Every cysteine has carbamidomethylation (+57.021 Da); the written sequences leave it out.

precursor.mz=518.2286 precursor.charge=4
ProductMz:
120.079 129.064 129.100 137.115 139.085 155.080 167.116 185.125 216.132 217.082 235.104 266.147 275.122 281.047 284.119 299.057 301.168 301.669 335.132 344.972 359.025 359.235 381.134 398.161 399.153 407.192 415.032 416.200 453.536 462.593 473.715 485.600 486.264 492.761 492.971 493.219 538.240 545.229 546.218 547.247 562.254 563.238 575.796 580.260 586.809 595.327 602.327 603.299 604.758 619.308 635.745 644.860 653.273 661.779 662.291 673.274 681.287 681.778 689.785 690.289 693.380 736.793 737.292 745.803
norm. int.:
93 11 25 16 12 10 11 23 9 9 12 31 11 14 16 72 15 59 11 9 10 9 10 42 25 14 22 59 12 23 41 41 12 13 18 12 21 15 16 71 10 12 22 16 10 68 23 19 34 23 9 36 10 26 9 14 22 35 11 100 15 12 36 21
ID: QATDFQGNDFDNDHNR(+10.01)R(+10.01) 99%
Modifications: a heavy SILAC label on R16 and a heavy SILAC label on R17
Monoisotopic mass: 2068.8850 Da
Precursor mass error: +0.1 ppm
From protein: Protein SSX1 (SSX1, Q16384)
Protein's organism: Homo sapiens
Precursor neutral mass: 2068.885 Da
Fragment annotation: 185.125 = y1; 602.327 = y4; 301.669 = y4++; 416.200 = y6++; 473.715 = y7++; 547.247 = y8++; 604.758 = y9++; 661.779 = y10++; 690.289 = y11++; 563.238 = b5; 167.116 = y1-H2O; 407.192 = y6-H2O++; 538.240 = y8-H2O++; 653.273 = y10-NH3++; 681.287 = y11-H2O++; 681.778 = y11-NH3++; 745.803 = y12-NH3++; 284.119 = b3-NH3; 398.161 = b4-H2O; 545.229 = b5-H2O; 217.082 = int(TD); 120.079 = imm(F); 662.291 = y10++ 13C

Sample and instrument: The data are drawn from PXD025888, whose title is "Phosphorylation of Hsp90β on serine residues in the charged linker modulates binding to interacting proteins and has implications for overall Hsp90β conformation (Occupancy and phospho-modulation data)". In terms of species, the sample is from Homo sapiens. Run on Orbitrap Fusion.